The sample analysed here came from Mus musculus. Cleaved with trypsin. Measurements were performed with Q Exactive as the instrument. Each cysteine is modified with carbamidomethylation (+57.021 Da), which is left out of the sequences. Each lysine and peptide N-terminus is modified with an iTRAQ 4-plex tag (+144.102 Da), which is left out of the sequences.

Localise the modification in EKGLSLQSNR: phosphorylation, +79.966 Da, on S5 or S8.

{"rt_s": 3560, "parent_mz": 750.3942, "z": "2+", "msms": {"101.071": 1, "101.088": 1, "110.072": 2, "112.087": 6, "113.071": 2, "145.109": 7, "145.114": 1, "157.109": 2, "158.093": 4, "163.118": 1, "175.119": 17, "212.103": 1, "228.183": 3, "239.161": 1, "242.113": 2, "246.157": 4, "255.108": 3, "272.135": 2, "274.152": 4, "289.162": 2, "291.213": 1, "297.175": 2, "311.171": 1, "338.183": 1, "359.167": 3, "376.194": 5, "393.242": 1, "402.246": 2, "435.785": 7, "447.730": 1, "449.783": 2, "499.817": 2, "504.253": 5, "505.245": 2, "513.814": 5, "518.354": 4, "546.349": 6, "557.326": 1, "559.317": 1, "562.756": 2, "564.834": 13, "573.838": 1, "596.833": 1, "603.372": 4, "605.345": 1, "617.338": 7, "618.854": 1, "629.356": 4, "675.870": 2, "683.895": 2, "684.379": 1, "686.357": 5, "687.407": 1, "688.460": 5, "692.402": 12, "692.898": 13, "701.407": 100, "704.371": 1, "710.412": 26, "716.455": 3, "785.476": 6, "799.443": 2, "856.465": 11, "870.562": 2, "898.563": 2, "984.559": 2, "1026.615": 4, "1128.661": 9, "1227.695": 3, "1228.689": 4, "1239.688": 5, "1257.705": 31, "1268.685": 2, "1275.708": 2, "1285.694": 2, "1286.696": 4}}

The observation of y3 at 376.194, y4 at 504.253 and y5 at 617.338 is consistent with S5 and inconsistent with S8. The site is S5, and the peptide is written EKGLS[+79.9663]LQSNR.

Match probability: 99%
Interpreted peaks: 101.071 imm Q | 112.087 imm R-17 | 145.109 cleaved tag | 157.109 y1-18 | 158.093 y1-17 | 175.119 y1 | 246.157 a1 | 272.135 y2-17 | 274.152 b1 | 289.162 y2 | 359.167 y3-17 | 376.194 y3 | 393.242 b5-98(2+) | 449.783 b6-98(2+) | 504.253 y4 | 513.814 b7-98(2+) | 518.354 a2 | 546.349 b2 | 557.326 b8-98(2+) | 564.834 y9-98(2+) | 603.372 b3 | 617.338 y5 | 686.357 y6-98 | 688.460 a4 | 701.407 p-98(2+) | 716.455 b4 | 785.476 b5-98 | 799.443 y7-98 | 856.465 y8-98 | 898.563 b6-98 | 1026.615 b7-98 | 1128.661 y9-98 | 1227.695 b9-98 | 1228.689 b9-98 M+1